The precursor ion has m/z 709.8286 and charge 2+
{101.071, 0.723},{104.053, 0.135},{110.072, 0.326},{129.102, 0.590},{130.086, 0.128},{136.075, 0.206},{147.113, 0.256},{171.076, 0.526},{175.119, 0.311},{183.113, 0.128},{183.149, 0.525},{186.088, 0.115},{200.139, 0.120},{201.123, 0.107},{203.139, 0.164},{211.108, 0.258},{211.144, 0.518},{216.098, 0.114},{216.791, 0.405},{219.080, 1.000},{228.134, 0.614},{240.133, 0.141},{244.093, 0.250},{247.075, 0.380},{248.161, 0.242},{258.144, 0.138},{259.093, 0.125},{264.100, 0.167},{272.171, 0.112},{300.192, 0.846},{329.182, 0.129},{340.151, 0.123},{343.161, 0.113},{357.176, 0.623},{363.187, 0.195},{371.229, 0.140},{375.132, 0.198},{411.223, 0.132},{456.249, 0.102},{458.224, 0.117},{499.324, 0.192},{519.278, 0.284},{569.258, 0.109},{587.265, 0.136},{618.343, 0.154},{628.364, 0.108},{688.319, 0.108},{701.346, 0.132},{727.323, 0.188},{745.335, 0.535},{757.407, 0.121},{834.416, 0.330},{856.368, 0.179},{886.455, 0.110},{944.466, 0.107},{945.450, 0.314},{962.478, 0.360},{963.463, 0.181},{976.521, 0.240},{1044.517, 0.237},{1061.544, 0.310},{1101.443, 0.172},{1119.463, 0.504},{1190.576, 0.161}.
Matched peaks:
* 101.071 = imm Q
* 104.053 = imm M
* 203.139 = y2
* 219.080 = a2
* 247.075 = b2
* 300.192 = y3
* 329.182 = internal-EKA
* 371.229 = y4
* 375.132 = b3
* 458.224 = internal-EEKA
* 499.324 = y5
* 628.364 = y6
* 757.407 = y7
* 886.455 = y8
* 1044.517 = y10
* 1101.443 = b10-H2O
* 1119.463 = b10
Hits: {"DMQGTEEEKAPLA": 0.99}
Mods: none
Molecular formula: C58H95N15O24S
Theoretical neutral mass: 1417.6395 Da
Precursor error: +2.2 ppm
Matched intensity: 31%
Bonds covered: 9 of 12
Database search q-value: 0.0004
Source protein: Microtubule-associated protein 2 (MAP2, P11137)
Residues: 212-224
Protein's organism: Homo sapiens
Precursor neutral mass: 1417.643 Da

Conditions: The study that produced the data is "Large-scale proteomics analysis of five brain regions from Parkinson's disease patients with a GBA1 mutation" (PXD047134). This sample is of Homo sapiens origin. Sample conditions: material: brain tissue; clinical group: idiopathic Parkinson's disease. Protein digestion was performed with trypsin. MS/MS on Q Exactive HF, fragmentation by HCD.